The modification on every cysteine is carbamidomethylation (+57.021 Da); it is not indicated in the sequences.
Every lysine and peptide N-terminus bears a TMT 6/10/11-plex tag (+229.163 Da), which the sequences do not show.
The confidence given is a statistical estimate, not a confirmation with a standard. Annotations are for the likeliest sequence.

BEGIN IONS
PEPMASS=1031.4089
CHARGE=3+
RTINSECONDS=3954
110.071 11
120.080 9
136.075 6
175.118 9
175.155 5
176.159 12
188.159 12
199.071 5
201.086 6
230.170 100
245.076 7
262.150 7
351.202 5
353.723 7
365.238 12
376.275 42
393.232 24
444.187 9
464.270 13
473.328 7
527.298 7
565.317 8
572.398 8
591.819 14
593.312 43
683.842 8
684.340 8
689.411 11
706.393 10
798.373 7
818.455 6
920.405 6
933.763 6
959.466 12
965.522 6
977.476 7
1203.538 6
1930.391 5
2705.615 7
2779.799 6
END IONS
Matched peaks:
376.275	y1 +K
353.723	y4^2 +SSR
527.298	y7^2 +AFE
591.819	y8^2 +E
393.232	b1 +Y
464.270	b2 +A
593.312	b3 +E
706.393	b4 +I
689.411	y4-17
818.455	y5-17
965.522	y6-17
683.842	y10-98^2
798.373	y12-98^2
920.405	y14-98^2
365.238	a1
565.317	a3
201.086	internal AE
245.076	internal DE
120.080	immonium F
136.075	immonium Y
230.170	tag ion
684.340	y10-98^2+i
First choice: YAEIS[Phospho]S[Phospho]DEDNDS[Phospho]DEAFESSRK, probability 0.85
Chemical formula: C113[13C]8H187N28[15N]2O58P3 | Monoisotopic mass: 3091.2027 Da | Mass error: +0.7 ppm | Matched intensity: 72% | Bonds covered: 8 of 20 | Organism: Homo sapiens | Order taken from the database: S5-D13, A15-E17, S18-R20

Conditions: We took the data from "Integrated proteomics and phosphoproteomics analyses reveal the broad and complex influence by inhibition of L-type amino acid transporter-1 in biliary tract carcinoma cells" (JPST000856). Sample origin: Homo sapiens. Sample details: strain: KKU-100; material: biliary tract cancer cells; extract: IMAC phosphopeptide enrichment. Cleavage enzyme: trypsin. Data acquired on Q Exactive.